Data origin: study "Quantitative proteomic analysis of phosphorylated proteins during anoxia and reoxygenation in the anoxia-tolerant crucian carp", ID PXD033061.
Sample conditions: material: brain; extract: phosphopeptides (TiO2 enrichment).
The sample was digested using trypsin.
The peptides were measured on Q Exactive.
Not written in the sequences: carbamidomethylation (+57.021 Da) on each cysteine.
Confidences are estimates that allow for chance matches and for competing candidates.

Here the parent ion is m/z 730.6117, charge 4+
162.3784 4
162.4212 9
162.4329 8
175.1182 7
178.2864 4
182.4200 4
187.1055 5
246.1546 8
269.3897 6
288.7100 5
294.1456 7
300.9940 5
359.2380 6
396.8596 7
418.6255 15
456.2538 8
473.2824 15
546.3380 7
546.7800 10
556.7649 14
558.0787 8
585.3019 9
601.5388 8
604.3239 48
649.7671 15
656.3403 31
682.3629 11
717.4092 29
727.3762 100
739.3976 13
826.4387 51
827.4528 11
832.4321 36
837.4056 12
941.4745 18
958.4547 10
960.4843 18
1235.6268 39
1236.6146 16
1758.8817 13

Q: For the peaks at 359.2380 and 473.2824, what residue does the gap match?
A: A difference of 114.0444 is observed; it matches asparagine (N), residue mass 114.0429.

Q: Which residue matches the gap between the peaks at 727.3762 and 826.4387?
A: The match is valine (V): gap 99.0625, residue mass 99.0684.

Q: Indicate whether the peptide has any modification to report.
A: None to report.

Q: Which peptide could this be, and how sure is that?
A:
1) DALREAAVDNGSDELKFQQDLMNIAR, probability 99%

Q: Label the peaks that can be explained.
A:
- y1+, 175.1182
- y2+, 246.1546
- y3+, 359.2380
- y4+, 473.2824
- y5+, 604.3239
- y6+, 717.4092
- y7+, 832.4321
- y8+, 960.4843
- y10+, 1235.6268
- y11++, 682.3629
- b4+, 456.2538
- b5+, 585.3019
- b6+, 656.3403
- b7+, 727.3762
- b8+, 826.4387
- b9+, 941.4745
- b11++, 556.7649

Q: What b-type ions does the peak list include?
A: b4, b5, b6, b7, b8, b9 and b11.

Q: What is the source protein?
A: T-complex protein 1 subunit beta (LOC113048327, A0A6P6K174, Carassius auratus), residues 139 to 164.

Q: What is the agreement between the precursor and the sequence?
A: The calculated m/z comes out at 730.6121, for an error of -0.5 ppm.